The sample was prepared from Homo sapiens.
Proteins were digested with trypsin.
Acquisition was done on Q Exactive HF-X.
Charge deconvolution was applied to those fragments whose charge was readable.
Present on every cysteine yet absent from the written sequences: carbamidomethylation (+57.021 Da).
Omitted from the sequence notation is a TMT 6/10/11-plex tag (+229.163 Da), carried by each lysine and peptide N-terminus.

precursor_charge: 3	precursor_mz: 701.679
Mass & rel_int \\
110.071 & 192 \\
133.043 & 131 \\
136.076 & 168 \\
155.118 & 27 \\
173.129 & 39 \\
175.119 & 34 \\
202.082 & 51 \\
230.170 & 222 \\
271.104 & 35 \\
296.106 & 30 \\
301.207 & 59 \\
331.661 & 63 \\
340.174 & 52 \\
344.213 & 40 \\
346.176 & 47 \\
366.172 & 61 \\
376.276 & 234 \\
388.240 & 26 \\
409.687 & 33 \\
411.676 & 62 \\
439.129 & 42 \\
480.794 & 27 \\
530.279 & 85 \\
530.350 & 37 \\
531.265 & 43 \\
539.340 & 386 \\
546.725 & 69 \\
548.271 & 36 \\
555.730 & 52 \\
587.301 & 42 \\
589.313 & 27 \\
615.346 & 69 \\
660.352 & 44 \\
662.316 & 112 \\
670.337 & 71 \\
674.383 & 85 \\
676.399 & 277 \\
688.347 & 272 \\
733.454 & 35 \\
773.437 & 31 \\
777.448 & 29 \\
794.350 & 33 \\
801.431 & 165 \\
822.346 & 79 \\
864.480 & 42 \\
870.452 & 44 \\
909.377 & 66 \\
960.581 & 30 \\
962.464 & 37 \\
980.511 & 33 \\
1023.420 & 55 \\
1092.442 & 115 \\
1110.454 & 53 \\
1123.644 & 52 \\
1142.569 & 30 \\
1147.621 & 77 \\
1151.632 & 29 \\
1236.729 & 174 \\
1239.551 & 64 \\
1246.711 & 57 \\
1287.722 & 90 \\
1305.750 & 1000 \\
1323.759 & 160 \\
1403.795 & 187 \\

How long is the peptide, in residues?
14 amino acid residues.

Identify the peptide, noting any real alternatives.
* NADGTICYDSTHYK | near certain, 99%

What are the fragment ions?
y2 at 539.340, y3 at 676.399, b5 at 688.347, y1 at 376.276, whole tag at 230.170, imm(H) at 110.071, imm(Y) at 136.076, b6 at 801.431, imm(C(cam)) at 133.043, b3 at 530.279, b5-H2O at 670.337, b9 at 1239.551, a5 at 660.352, b4 at 587.301, int CYD at 439.129, y5 at 864.480, b1 at 344.213, a6 at 773.437, y7 at 1142.569, y4 at 777.448

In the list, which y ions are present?
y1, y2, y3, y4, y5 and y7.

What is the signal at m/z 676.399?
m/z 676.399 represents y3, namely the last 3 residues (HYK), charge 1+.

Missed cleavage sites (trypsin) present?
Zero missed sites.

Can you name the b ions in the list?
b1, b3, b4, b5, b6 and b9.